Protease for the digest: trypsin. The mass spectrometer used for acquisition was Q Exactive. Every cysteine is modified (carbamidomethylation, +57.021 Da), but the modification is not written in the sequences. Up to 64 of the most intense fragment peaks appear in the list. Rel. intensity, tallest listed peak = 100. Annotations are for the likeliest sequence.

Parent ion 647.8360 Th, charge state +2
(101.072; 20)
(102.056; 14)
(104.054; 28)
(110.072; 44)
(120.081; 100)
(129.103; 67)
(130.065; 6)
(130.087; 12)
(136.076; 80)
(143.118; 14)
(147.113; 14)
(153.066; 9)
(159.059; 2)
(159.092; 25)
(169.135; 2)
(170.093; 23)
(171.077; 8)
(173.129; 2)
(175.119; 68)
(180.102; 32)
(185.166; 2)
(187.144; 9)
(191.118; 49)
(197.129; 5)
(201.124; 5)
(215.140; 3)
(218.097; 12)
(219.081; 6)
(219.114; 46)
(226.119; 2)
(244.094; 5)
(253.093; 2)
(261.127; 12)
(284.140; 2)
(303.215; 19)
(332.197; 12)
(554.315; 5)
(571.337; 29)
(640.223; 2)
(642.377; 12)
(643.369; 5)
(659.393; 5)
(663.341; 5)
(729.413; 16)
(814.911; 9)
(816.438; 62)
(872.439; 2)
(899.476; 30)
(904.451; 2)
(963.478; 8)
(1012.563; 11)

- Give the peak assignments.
  175.119 [y1], 571.337 [y4], 642.377 [y5], 729.413 [y6], 816.438 [y7], 963.478 [y8], 219.114 [b2], 332.197 [b3], 554.315 [y4-NH3], 899.476 [y8-CH4SO], 1012.563 [y9-CH4SO], 191.118 [a2], 261.127 [internal-LM(ox)], 284.140 [internal-PW], 104.054 [M immonium], 120.081 [F immonium], 159.092 [W immonium]

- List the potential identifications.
  AFLM(ox)SSAPWIR (firm, 99%)